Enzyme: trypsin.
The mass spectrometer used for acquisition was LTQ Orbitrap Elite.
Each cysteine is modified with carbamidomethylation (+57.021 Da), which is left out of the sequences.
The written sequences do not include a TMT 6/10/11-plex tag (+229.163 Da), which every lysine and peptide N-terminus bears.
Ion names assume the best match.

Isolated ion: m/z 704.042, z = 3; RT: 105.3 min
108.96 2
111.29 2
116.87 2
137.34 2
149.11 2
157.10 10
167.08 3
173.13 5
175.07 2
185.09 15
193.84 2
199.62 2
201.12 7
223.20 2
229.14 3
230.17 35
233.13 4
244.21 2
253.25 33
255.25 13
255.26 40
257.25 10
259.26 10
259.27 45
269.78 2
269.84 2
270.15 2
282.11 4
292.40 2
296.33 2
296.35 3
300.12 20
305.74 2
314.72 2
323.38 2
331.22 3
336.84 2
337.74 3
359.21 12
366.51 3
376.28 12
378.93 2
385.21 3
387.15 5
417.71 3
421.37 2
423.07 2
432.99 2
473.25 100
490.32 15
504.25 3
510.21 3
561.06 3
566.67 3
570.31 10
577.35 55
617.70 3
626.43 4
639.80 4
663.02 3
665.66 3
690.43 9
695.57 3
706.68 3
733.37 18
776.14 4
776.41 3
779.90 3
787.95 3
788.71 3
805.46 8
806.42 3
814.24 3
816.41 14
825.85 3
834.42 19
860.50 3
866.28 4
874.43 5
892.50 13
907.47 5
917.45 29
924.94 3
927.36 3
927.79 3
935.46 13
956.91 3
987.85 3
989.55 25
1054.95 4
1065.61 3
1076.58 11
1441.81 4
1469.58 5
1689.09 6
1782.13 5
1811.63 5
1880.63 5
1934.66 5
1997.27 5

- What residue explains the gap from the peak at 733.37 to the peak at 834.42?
  gap=101.05; residue=threonine (T); residue mass=101.05

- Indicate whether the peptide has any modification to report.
  No, nothing to report.

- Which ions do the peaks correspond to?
  376.28 is y1; 490.32 is y2; 577.35 is y3; 690.43 is y4; 805.46 is y5; 892.50 is y6; 989.55 is y7; 1076.58 is y8; 359.21 is b1; 473.25 is b2; 570.31 is b3; 733.37 is b4; 834.42 is b5; 935.46 is b6; 816.41 is b5-H2O; 917.45 is b6-H2O; 331.22 is a1; 806.42 is a5; 907.47 is a6; 157.10 is SP-CO internal; 167.08 is SP-H2O internal; 173.13 is TV-CO internal; 185.09 is SP internal; 201.12 is TV internal; 282.11 is PSD-H2O internal; 300.12 is PSD internal; 385.21 is TVSP internal; 387.15 is SPSD internal; 230.17 is intact tag

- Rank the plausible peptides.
  ENPYTTVSPSDISNK
Certainty: near certain

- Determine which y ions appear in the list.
  y1, y2, y3, y4, y5, y6, y7 and y8.